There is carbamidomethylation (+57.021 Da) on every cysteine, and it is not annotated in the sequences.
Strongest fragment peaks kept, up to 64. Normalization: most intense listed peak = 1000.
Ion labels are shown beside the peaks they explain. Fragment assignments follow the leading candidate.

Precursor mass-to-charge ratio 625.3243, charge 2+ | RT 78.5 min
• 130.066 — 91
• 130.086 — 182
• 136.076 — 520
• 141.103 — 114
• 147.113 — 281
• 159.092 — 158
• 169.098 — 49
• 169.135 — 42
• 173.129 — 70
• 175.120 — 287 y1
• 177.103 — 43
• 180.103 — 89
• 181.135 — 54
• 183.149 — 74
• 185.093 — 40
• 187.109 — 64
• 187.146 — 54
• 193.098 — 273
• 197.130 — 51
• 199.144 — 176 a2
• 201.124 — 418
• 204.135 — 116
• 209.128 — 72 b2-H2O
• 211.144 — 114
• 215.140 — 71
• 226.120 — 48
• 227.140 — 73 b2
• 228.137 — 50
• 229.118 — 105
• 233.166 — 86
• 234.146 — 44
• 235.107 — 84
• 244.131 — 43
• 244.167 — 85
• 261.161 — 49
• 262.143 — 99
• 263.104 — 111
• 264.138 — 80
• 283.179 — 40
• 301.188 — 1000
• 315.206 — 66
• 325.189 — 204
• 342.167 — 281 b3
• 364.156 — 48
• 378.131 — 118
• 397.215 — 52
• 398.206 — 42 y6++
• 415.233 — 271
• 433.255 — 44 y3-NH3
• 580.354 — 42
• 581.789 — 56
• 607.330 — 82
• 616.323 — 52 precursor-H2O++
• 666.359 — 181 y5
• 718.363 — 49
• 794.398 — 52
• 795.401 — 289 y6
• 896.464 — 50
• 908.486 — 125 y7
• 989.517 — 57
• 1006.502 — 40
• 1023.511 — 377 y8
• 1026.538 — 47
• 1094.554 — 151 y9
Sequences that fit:
#1 (ac)-LADIESEFKR, 80%
Measured neutral mass: 1248.634 Da

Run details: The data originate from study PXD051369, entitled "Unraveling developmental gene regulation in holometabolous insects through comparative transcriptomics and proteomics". organism=Bombyx mori. The sample: material: whole animal; time: pupa, day 3 post-pupation; stage: pupa. Proteolytic enzyme: trypsin. Instrument: Orbitrap Exploris 480; fragmentation: HCD.